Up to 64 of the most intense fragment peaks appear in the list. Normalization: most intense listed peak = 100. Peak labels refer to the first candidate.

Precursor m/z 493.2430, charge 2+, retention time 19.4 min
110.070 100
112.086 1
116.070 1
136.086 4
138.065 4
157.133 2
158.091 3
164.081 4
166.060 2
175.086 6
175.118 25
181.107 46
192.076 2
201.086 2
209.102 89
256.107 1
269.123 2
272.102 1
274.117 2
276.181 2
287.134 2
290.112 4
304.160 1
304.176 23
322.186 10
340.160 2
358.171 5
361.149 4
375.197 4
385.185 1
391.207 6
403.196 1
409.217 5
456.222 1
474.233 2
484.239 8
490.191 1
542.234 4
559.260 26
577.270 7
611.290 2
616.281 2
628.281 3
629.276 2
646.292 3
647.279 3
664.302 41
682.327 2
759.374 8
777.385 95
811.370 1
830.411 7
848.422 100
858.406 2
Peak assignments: imm. H 110.070, y(7) 848.422, y(6) 777.385, b(2) 209.102, a(2) 181.107, y(5) 664.302, y(4)-18 559.260, y(1) 175.118, b(3)-18 304.176, b(3) 322.186, y(6)-18 759.374, prec-18(2+) 484.239, y(4) 577.270, y(7)-18 830.411, b(4)-18 391.207, y(3)-17 358.171, b(4) 409.217, internal-SW[Oxidation]A 361.149, internal-SW[Oxidation] 290.112, y(3) 375.197, y(5)-18 646.292, y(5)-17 647.279, y(1)-17 158.091, y(2)-17 287.134, internal-AISW[Oxidation] 474.233, b(5) 611.290, b(6) 682.327, internal-AE 201.086, internal-W[Oxidation]A 274.117, internal-ISW[Oxidation] 403.196, internal-SW[Oxidation]AE 490.191, b(7) 811.370, imm. R-17 112.086, y(2) 304.160, internal-SW[Oxidation]-18 272.102, internal-ISW[Oxidation]-18 385.185
Match: HAISW[Oxidation]AER
Confidence: fairly confident
PTMs: oxidation on W5; Formula: C43H64N14O13; Calculated monoisotopic mass: 984.4777 Da; Cleavages seen: 7 of 7; Order taken from the database: none

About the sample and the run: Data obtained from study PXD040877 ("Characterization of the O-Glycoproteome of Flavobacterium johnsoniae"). Species of origin: Flavobacterium johnsoniae UW101. Sample conditions: strain: UW101; material: soluble fraction; extract: SDS-PAGE gel bands, trypsin digest. The proteins were cleaved with trypsin. Spectra were acquired on Orbitrap Fusion Lumos.